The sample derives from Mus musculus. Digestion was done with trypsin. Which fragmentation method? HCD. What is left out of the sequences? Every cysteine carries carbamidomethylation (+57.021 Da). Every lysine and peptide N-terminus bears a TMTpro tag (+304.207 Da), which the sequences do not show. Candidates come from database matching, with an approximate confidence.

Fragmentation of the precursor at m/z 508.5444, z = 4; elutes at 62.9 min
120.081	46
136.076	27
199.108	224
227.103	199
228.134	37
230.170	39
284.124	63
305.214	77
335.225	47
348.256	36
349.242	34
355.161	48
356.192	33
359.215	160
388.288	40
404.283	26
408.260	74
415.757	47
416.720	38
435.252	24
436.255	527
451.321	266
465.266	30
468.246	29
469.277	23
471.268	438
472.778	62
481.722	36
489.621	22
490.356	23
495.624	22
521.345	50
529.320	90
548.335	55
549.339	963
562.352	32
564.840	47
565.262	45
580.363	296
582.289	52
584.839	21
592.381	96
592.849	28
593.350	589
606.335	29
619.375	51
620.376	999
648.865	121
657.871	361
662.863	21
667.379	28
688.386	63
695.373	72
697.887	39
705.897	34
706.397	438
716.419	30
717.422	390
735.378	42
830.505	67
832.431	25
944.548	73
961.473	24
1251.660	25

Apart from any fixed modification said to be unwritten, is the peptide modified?
No reportable modification.

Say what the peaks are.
{"int. PE-CO": 199.108, "int. PE": 227.103, "int. LN": 228.134, "int. PEG": 284.124, "tag ion": 305.214, "int. APEG": 355.161, "int. GALN": 356.192, "y3²⁺": 359.215, "a1": 408.260, "y4²⁺": 415.757, "b1": 436.255, "y1": 451.321, "int. PEGAL": 468.246, "y10³⁺": 471.268, "y5²⁺": 472.778, "a2": 521.345, "y6²⁺": 529.320, "b2": 549.339, "y2-H2O": 562.352, "y7²⁺": 564.840, "y2": 580.363, "int. PEGALN": 582.289, "y8-NH3²⁺": 584.839, "a3": 592.381, "y8²⁺": 593.350, "b3": 620.376, "y9-H2O²⁺": 648.865, "y9²⁺": 657.871, "y10-NH3²⁺": 697.887, "y10²⁺": 706.397, "y4": 830.505, "y5": 944.548}

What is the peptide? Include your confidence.
MLAPEGALNIHEK - confident

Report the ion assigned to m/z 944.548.
At m/z 944.548: y5, corresponding to the last 5 residues (NIHEK), charge 1+.